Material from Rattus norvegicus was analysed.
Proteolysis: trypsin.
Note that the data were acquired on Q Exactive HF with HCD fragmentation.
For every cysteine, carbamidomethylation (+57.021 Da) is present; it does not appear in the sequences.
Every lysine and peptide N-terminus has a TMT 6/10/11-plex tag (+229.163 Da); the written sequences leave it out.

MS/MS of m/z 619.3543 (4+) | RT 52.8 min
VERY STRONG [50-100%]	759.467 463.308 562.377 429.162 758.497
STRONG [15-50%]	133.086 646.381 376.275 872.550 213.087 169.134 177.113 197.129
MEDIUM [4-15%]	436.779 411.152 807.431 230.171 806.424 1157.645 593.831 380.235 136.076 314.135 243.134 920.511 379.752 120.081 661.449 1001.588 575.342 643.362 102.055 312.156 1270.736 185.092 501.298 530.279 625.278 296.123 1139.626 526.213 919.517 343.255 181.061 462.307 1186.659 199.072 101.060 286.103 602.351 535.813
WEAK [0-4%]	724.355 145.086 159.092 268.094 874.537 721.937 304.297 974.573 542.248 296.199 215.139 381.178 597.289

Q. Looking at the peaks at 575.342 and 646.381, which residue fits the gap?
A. Measured gap 71.039 versus residue mass 71.037: a match to alanine (A).

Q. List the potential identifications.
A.
1) ITMALLESSLPDTDPVVSK: very strong, 99%

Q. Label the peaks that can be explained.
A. imm(E) (102.055) | PV-CO internal (169.134) | PD-CO internal (185.092) | PV internal (197.129) | PD internal (213.087) | LE-CO internal (215.139) | whole tag (230.171) | LE internal (243.134) | PDT-H2O internal (296.123) | PVV internal (296.199) | DPV internal (312.156) | PDT internal (314.135) | b(1)+ (343.255) | y(1)+ (376.275) | y(5)++ (379.752) | PDTD internal (429.162) | y(2)+ (463.308) | PDTDP internal (526.213) | y(3)+ (562.377) | b(3)+ (575.342) | y(9)++ (593.831) | b(4)+ (646.381) | y(4)+ (661.449) | y(5)+ (758.497) | b(5)+ (759.467) | b(6)+ (872.550) | y(7)+ (974.573) | b(7)+ (1001.588) | b(9)-H2O+ (1157.645) | y(9)+ (1186.659) | b(10)-H2O+ (1270.736)